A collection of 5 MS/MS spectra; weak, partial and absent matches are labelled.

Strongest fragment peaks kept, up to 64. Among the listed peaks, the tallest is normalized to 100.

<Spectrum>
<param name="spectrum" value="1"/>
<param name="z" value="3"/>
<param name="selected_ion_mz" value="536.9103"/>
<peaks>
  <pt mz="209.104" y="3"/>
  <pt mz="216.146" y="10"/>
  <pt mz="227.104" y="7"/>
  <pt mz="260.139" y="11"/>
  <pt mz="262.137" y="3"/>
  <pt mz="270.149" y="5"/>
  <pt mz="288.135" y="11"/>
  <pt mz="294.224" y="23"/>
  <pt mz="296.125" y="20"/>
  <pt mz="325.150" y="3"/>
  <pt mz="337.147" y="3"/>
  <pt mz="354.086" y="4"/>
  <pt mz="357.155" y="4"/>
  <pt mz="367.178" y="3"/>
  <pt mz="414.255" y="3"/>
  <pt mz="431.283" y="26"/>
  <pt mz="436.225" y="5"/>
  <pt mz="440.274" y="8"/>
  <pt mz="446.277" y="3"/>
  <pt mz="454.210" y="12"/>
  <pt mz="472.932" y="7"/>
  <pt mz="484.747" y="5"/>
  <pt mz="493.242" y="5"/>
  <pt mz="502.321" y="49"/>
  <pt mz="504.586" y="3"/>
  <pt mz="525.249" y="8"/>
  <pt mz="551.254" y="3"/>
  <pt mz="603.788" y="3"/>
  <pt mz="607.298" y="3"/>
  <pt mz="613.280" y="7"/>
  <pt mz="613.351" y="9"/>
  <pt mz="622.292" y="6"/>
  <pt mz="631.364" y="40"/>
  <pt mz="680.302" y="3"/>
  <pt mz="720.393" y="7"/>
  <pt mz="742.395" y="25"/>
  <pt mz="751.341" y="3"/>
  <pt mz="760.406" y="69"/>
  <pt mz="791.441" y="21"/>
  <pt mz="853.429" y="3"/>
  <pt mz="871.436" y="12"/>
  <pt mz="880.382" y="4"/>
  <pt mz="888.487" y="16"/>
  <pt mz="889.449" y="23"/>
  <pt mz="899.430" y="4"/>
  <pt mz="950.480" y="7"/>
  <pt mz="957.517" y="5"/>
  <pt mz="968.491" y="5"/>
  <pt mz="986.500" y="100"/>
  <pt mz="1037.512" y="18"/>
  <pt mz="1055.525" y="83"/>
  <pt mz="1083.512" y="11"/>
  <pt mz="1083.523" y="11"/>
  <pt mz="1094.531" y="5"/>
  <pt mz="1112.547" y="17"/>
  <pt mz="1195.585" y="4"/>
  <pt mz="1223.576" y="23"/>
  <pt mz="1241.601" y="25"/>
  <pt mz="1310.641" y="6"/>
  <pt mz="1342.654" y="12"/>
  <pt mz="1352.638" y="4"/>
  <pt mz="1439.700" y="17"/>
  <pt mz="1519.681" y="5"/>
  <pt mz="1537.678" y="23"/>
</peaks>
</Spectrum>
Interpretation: APTWS[Phospho]PEEEAHLR[Label:13C(6)]
Estimated confidence: 0.98
Calculated mass: 1607.7077 Da | Bonds covered: 9 of 12 | Protein match: Protein timeless homolog (TIMELESS, Q9UNS1) | Order taken from the database: P2-T3, W4-S5, L12-R13
Fragment matches: [(986.500, "y8"), (1055.525, "y9-H3PO4"), (760.406, "y6"), (502.321, "y4"), (631.364, "y5"), (431.283, "y3"), (742.395, "y6-H2O"), (1241.601, "y10-H3PO4"), (294.224, "y2"), (889.449, "y7"), (1537.678, "y12"), (1439.700, "y12-H3PO4"), (1342.654, "y11-H3PO4"), (871.436, "y7-H2O"), (260.139, "internal TW-CO"), (288.135, "internal TW"), (216.146, "y3++"), (613.351, "y5-H2O"), (525.249, "b5-H3PO4"), (227.104, "internal PE"), (484.747, "y8-H2O++"), (270.149, "b3"), (1519.681, "y12-H2O"), (968.491, "y8-H2O"), (436.225, "y7-H2O++"), (880.382, "b8-H3PO4"), (354.086, "internal WS[Phospho]"), (751.341, "b7-H3PO4"), (209.104, "internal AH"), (414.255, "y3-NH3")]

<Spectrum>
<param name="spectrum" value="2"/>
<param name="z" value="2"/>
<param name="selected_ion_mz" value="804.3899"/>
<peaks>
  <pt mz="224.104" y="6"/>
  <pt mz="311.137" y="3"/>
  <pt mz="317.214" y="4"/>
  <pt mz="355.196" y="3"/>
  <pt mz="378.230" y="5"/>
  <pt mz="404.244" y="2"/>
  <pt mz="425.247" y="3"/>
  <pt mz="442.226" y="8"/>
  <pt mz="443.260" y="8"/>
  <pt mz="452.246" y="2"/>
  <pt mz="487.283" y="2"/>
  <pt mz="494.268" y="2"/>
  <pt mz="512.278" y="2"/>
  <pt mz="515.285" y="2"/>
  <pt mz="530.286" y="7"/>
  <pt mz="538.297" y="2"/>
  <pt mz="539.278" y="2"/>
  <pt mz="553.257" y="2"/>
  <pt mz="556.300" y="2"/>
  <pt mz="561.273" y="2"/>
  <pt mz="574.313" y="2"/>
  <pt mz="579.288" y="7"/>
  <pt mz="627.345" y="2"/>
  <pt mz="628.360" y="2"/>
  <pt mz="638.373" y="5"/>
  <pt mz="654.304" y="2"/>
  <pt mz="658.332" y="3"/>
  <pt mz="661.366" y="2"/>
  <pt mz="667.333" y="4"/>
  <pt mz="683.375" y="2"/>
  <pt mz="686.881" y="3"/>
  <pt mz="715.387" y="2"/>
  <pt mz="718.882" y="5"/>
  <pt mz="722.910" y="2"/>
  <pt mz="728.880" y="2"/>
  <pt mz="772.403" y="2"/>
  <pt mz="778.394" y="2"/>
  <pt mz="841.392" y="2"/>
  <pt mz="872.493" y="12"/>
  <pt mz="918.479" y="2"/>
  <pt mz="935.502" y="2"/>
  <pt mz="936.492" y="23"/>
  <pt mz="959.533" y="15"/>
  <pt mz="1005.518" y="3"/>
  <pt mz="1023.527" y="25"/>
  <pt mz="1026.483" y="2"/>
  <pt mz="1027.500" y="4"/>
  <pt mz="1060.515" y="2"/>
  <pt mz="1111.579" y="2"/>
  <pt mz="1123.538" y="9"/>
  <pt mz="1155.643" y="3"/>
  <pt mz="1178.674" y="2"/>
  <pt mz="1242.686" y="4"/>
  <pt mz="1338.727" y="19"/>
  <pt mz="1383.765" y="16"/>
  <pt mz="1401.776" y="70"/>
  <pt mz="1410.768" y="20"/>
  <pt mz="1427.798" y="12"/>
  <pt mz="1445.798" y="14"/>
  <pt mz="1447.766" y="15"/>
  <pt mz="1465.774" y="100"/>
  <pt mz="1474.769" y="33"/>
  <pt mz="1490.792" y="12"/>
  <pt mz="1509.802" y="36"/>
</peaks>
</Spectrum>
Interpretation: T[Phospho]SPSK[Label:2H(4)]SPFLHSGM[Oxidation]K[Label:2H(4)]
Estimated confidence: 0.45
Close rivals: TS[Phospho]PSK[Label:2H(4)]SPFLHSGM[Oxidation]K[Label:2H(4)] 0.45; TSPS[Phospho]K[Label:2H(4)]SPFLHSGM[Oxidation]K[Label:2H(4)] 0.10
Protein match: AT-rich interactive domain-containing protein 1A (ARID1A, O14497)
Fragment matches for the leading candidate: [(1023.527, "y9"), (936.492, "y8"), (959.533, "y9-CH4SO"), (872.493, "y8-CH4SO"), (442.226, "y4"), (579.288, "y5"), (378.230, "y4-CH4SO"), (1242.686, "y11"), (355.196, "y3"), (1005.518, "y9-H2O"), (1155.643, "y10"), (1178.674, "y11-CH4SO"), (661.366, "y12-H2O++"), (487.283, "b5-H3PO4"), (561.273, "y5-H2O"), (918.479, "y8-H2O"), (574.313, "b6-H3PO4")]

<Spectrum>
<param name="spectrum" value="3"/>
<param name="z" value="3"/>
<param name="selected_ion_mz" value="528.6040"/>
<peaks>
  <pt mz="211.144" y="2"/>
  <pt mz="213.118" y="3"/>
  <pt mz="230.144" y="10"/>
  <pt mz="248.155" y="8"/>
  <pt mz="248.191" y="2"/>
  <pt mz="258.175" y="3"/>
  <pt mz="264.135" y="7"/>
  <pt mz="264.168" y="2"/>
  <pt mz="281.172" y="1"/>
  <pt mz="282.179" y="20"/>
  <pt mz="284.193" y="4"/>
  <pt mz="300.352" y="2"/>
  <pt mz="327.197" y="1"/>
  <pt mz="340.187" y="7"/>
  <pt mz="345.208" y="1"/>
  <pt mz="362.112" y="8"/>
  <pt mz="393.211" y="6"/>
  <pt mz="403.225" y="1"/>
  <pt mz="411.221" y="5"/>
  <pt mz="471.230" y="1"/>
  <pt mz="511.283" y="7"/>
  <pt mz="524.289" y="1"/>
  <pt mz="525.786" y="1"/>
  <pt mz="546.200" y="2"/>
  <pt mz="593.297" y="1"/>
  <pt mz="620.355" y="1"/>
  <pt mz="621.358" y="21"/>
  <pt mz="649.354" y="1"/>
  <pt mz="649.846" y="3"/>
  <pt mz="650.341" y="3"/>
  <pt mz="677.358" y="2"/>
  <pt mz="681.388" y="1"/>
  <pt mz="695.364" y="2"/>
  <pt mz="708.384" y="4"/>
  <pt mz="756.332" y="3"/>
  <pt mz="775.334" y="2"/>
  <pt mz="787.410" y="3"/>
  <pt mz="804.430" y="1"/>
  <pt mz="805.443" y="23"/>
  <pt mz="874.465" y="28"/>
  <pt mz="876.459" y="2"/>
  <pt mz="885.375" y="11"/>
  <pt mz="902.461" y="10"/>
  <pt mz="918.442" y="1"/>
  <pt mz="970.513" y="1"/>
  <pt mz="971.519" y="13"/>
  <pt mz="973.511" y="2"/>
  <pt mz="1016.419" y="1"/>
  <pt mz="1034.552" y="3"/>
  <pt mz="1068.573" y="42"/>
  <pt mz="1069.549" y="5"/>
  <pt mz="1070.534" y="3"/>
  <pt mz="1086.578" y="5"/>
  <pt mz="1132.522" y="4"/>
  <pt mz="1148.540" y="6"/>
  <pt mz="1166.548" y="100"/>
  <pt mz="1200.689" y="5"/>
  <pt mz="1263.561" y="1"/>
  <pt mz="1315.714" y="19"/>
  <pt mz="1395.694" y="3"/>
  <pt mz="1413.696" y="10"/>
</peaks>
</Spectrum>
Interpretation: AVDK[Label:2H(4)]PPS[Phospho]PSPIEMK[Label:2H(4)]
Estimated confidence: 0.99
Calculated mass: 1582.7918 Da | Bonds covered: 7 of 13 | Protein match: BCL11 transcription factor A (BCL11A, Q9H165) | Order taken from the database: A1-V2, D3-K4, P5-S7, P10-I11, M13-K14
Fragment matches: [(1166.548, "y10"), (1068.573, "y10-H3PO4"), (874.465, "y8-H3PO4"), (805.443, "y7"), (621.358, "y5"), (282.179, "y2"), (1315.714, "y12-H3PO4"), (971.519, "y9-H3PO4"), (1413.696, "y12"), (362.112, "internal PPS[Phospho]"), (248.155, "internal DK[Label:2H(4)]"), (340.187, "internal PIE"), (393.211, "y3-H2O"), (1148.540, "y10-H2O"), (1200.689, "y11-H3PO4"), (411.221, "y3"), (708.384, "y6"), (1395.694, "y12-H2O"), (211.144, "internal PI"), (546.200, "internal PPS[Phospho]PS"), (264.168, "y2-H2O"), (681.388, "b7-H3PO4"), (471.230, "internal PIEM"), (403.225, "y7++"), (345.208, "internal DK[Label:2H(4)]P")]

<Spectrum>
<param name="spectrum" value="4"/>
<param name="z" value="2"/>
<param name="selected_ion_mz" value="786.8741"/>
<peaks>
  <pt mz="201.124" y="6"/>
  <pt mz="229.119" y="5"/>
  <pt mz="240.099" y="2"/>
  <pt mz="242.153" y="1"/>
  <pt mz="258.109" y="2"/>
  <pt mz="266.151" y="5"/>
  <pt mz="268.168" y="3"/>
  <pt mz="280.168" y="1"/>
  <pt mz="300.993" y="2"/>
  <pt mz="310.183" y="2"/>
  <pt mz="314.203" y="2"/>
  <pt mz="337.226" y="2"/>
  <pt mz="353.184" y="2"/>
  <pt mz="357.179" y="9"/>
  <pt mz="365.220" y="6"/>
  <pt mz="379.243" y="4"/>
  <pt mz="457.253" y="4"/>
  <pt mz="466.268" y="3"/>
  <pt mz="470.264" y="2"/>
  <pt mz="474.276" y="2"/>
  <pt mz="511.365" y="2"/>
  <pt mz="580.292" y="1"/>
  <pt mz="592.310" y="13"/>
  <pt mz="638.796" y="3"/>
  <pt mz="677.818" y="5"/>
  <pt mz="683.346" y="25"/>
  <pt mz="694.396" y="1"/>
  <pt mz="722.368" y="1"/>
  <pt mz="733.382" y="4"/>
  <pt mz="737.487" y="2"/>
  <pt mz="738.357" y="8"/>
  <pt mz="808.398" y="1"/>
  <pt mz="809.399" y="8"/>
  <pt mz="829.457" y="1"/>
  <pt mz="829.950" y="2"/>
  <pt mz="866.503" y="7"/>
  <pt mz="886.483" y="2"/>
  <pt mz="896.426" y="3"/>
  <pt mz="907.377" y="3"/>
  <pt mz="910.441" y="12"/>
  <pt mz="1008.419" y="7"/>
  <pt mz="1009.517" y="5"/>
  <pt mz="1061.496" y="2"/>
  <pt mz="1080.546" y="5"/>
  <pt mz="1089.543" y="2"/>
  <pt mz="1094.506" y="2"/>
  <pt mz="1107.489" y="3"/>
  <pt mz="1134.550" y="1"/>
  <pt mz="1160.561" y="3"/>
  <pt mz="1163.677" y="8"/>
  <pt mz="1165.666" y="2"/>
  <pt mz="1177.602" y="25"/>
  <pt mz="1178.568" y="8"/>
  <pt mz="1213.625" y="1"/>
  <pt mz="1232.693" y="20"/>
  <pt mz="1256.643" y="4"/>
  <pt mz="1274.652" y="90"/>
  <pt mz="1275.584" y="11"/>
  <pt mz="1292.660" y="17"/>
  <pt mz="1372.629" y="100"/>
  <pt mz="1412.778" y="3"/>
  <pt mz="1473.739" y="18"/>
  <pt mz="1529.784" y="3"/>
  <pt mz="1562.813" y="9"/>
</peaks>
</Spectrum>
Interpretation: VTPPAVTGS[Phospho]PEFER[Label:13C(6)]
Estimated confidence: 0.98
Calculated mass: 1571.7328 Da | Bonds covered: 8 of 13 | Protein match: Microsomal glutathione S-transferase 2 (MGST2, Q99735) | Order taken from the database: V1-T2, P4-A5, G8-S9, P10-E11, E13-R14
Fragment matches: [(1372.629, "y12"), (1274.652, "y12-H3PO4"), (1177.602, "y11-H3PO4"), (683.346, "y5"), (910.441, "y8-H3PO4"), (1275.584, "y11"), (809.399, "y7-H3PO4"), (1008.419, "y8"), (201.124, "b2"), (365.220, "internal PPAV"), (677.818, "y12-H2O++"), (1009.517, "y9-H3PO4"), (266.151, "internal PPA"), (1080.546, "y10-H3PO4"), (457.253, "y3"), (1107.489, "y9"), (907.377, "y7"), (466.268, "b5"), (268.168, "internal PAV"), (310.183, "y2"), (280.168, "b3-H2O")]

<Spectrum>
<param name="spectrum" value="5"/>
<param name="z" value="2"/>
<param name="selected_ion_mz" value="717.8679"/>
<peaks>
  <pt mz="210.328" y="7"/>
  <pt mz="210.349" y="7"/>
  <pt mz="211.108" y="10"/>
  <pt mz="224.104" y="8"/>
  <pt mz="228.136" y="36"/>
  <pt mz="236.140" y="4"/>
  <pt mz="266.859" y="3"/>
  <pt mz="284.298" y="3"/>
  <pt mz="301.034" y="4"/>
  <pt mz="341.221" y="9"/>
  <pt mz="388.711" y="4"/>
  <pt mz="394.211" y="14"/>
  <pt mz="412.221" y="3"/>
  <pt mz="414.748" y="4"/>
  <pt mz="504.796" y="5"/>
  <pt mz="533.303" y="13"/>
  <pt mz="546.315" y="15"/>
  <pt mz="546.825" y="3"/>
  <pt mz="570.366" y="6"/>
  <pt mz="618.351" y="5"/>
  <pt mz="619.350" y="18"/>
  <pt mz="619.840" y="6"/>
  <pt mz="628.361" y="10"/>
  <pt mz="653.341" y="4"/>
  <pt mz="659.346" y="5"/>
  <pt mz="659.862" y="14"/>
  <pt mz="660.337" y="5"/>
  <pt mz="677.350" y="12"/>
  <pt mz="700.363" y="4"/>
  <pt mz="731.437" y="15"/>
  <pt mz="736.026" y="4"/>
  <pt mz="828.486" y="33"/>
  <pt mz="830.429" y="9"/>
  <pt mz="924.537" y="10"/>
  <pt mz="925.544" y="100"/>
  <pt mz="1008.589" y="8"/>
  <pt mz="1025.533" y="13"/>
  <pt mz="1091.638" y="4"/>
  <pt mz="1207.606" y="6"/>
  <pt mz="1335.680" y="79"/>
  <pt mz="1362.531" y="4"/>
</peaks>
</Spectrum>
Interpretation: VQTT[Phospho]PPPAVQGQK[Label:2H(4)]
Estimated confidence: 0.80
Fragment matches: [(925.544, "y9"), (1335.680, "y12"), (228.136, "b2"), (828.486, "y8"), (619.350, "y12-H3PO4++"), (546.315, "y5-NH3"), (731.437, "y7"), (211.108, "b2-NH3"), (1008.589, "y10-H3PO4"), (1207.606, "y11"), (504.796, "y10-H3PO4++"), (414.748, "y8++"), (412.221, "b4-H3PO4")]

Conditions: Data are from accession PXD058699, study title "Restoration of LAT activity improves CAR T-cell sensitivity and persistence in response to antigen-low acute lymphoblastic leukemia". The sample material stems from Homo sapiens. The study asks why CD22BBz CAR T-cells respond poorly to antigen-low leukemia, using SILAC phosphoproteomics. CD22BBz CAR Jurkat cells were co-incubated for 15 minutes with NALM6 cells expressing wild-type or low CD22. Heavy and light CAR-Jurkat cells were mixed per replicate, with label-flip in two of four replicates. SDS/TCEP lysis, SP3 digestion with Lys-C/trypsin, TiO2 then Fe-NTA phosphopeptide enrichment, high-pH C18 fractionation into 12 concatenated fractions; SILAC (light/medium/heavy) analysed on Q Exactive HF-X. Proteins were cut into peptides with trypsin. Acquisition instrument: Q Exactive HF-X. Multiply charged fragments may be listed at their singly charged m/z, since the data were charge-deconvoluted.